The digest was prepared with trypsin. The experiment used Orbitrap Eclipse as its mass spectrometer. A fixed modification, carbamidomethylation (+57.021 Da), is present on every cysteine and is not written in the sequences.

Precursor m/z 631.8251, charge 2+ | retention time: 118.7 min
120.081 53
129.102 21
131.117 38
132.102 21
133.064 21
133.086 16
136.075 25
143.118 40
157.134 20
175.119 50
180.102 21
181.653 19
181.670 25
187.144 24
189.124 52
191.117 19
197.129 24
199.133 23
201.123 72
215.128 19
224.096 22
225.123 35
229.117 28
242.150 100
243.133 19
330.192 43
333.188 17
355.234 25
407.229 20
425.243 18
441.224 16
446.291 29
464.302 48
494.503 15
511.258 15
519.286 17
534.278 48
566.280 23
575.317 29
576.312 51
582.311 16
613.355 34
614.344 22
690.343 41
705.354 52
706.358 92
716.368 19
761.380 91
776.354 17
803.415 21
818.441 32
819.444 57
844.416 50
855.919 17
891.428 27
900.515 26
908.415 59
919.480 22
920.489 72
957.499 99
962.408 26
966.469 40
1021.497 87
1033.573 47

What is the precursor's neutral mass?
1261.636 Da; that is (m/z − 1.00728) times 2.

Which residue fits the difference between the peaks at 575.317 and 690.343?
Gap: 115.026 | Match: aspartate (D) | Residue mass: 115.027

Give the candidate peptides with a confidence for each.
LQLM[Oxidation]ADELTGR
Certainty: 0.99

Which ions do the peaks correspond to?
y1 175.119 | y3 333.188 | y5 575.317 | y6 690.343 | y7 761.380 | y8 908.415 | y9 1021.497 | y9++ 511.258 | b2 242.150 | b3 355.234 | y8-CH4SO 844.416 | y9-CH4SO 957.499 | y10-H2O++ 566.280 | b2-NH3 225.123
Likely also present: EVLTIEGSVSAR [z=2] - b2 229.117 | y5 519.286 | y6 576.312 | y7 705.354 | y8 818.441 | y9 919.480